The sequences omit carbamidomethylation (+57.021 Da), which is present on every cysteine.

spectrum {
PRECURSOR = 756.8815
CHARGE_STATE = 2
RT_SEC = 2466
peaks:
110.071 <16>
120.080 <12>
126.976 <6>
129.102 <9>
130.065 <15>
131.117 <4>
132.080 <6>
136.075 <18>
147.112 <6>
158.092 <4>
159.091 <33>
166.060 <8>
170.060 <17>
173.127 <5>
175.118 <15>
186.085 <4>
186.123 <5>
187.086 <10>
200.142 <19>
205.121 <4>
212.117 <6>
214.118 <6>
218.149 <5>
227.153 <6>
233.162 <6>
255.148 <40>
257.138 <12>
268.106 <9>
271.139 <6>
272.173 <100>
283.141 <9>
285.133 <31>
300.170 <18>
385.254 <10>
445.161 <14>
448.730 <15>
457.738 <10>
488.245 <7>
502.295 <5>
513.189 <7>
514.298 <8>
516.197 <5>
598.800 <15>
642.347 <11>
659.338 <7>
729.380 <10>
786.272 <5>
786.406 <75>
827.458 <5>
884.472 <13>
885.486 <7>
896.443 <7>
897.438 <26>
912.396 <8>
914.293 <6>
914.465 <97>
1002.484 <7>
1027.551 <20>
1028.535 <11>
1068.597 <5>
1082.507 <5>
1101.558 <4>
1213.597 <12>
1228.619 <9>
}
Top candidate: FHCALGPEVANVAK
Match confidence: very strong, 99%
Modified residues: only the fixed ones | Error: -4.6 ppm | Explained intensity: 17% | Bond coverage: 10 of 13 | Protein: Polymeric immunoglobulin receptor (PIGR, P01833) | Residues: 255-268 | Protein's organism: Homo sapiens | Order not shown by the fragments: F1-H2, P7-E8, N11-V12
Peak labels:
110.071: imm H
120.080: imm F
129.102: y1-H2O+
147.112: y1+
218.149: y2+
257.138: a2+
285.133: b2+
445.161: b3+
502.295: y5+
516.197: b4+
827.458: y8+
884.472: y9+
912.396: b8+
1068.597: y11+
1082.507: b10+
1228.619: y12+

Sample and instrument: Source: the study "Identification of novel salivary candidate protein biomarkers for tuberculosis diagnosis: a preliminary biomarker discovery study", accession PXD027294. The sample is from Homo sapiens. Sample details: material: saliva. Proteolytic enzyme: trypsin. Fragment spectra were generated by HCD and measured on Q Exactive.